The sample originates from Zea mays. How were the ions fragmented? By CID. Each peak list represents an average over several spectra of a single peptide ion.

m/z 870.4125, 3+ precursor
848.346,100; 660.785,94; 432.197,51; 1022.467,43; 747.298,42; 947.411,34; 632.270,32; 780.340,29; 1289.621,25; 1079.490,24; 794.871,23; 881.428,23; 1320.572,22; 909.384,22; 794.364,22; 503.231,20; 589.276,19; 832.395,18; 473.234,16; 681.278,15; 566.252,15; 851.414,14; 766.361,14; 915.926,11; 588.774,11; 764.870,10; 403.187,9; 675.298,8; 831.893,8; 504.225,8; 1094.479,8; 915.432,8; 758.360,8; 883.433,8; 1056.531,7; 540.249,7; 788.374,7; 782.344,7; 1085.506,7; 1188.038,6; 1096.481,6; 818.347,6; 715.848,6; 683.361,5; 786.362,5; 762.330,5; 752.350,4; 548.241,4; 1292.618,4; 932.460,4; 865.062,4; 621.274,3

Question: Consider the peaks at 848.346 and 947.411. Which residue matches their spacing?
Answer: The match is valine (V): gap 99.065, residue mass 99.068.

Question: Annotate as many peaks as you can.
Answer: 432.20 y3 +PC(+57.02)R; 503.23 y4 +A; 632.27 y5 +E; 747.30 y6 +D; 848.35 y7 +T; 947.41 y8 +V; 1094.48 y9 +F; 1320.57 y11 +PE; 660.79 y11++; 794.36 y14++ +GPL; 915.43 y16++ +EL; 1188.04 y21++; 403.19 b4; 566.25 b5 +Y; 681.28 b6 +D; 780.34 b7 +V; 909.38 b8 +E; 1022.47 b9 +L; 1079.49 b10 +G; 1289.62 b12 +PL; 548.24 b5-H2O; 762.33 b7-H2O; 752.35 a7; 473.23 int PEFV; 675.30 int PAYDVE; 683.36 int PLPEFV; 794.87 y14++ 13C; 915.93 y16++ 13C

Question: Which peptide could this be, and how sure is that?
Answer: YAPAYDVELGPLPEFVTDEAPC(+57.02)R
Match probability: 0.99

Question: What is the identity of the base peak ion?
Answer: m/z 848.346 is assigned as y7, that is, the last 7 residues (TDEAPCR), charge 1+.

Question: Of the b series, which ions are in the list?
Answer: b4, b5, b6, b7, b8, b9, b10 and b12.

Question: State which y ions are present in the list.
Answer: y3, y4, y5, y6, y7, y8, y9, y11, y14, y16 and y21.